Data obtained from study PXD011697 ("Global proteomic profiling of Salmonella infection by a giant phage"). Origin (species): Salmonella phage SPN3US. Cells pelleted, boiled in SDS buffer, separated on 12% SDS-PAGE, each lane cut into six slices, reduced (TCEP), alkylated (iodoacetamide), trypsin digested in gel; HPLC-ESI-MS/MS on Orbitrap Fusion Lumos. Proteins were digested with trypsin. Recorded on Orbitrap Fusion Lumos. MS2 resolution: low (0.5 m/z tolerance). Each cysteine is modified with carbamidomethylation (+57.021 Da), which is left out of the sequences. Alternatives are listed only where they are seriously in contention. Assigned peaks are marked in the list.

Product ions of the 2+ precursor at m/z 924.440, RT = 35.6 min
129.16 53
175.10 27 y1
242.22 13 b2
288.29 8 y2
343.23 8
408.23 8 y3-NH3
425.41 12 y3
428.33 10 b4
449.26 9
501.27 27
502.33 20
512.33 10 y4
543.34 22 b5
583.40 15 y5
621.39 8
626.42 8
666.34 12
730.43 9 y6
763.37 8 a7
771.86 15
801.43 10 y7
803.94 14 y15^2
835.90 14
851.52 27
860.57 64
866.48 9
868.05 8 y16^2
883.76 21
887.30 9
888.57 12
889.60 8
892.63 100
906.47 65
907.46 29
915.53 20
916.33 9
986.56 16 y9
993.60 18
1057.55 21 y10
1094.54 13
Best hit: LKGEDM[+15.9949]TAANAM[+15.9949]ASHLR
Reliability: secure
PTMs: oxidation on M6 and oxidation on M12
Calculated monoisotopic mass: 1846.8666 Da
Matched intensity: 27%
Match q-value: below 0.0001
Order taken from the database: G3-E4, M6-T7, A9-N10